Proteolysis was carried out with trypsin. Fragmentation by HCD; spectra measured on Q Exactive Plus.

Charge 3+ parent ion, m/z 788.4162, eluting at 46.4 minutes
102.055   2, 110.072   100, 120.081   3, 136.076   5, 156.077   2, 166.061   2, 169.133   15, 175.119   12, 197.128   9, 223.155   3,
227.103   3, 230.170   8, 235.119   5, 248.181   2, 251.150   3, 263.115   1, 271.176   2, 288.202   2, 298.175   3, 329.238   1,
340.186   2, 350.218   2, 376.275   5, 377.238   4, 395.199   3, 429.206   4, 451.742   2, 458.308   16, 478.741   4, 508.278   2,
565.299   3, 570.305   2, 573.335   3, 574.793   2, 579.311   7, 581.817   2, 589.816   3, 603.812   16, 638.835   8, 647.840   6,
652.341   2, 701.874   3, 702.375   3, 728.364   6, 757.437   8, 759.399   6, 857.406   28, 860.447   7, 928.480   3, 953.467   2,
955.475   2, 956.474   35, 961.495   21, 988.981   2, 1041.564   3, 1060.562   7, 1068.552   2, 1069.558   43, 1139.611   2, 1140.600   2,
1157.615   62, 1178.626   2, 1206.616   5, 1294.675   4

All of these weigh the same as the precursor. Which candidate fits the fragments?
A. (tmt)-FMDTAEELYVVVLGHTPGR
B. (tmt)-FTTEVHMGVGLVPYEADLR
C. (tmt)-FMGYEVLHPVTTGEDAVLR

C, that is, (tmt)-FMGYEVLHPVTTGEDAVLR.

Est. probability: 0.99
Fragment matches: E immonium = 102.055, H immonium = 110.072, F immonium = 120.081, Y immonium = 136.076, int(PV-CO) = 169.133, y(1) = 175.119, int(PV) = 197.128, int(LH-CO) = 223.155, cleaved tag = 230.170, int(HP) = 235.119, int(LH) = 251.150, y(2)-NH3 = 271.176, y(2) = 288.202, int(PVT) = 298.175, int(VLH) = 350.218, b(1) = 377.238, y(4) = 458.308, b(2) = 508.278, b(3) = 565.299, y(11)-H2O++ = 570.305, y(5) = 573.335, y(11)++ = 579.311, b(8)++ = 603.812, y(12)-H2O++ = 638.835, y(12)++ = 647.840, b(9)++ = 652.341, b(10)++ = 701.874, y(6) = 702.375, b(4) = 728.364, y(7) = 759.399, b(5) = 857.406, y(8) = 860.447, y(17)++ = 928.480, b(15)++ = 953.467, b(6) = 956.474, y(9) = 961.495, b(16)++ = 988.981, a(7) = 1041.564, y(10) = 1060.562, b(7) = 1069.558, y(11)-H2O = 1139.611, y(11) = 1157.615, a(8) = 1178.626, b(8) = 1206.616, y(12) = 1294.675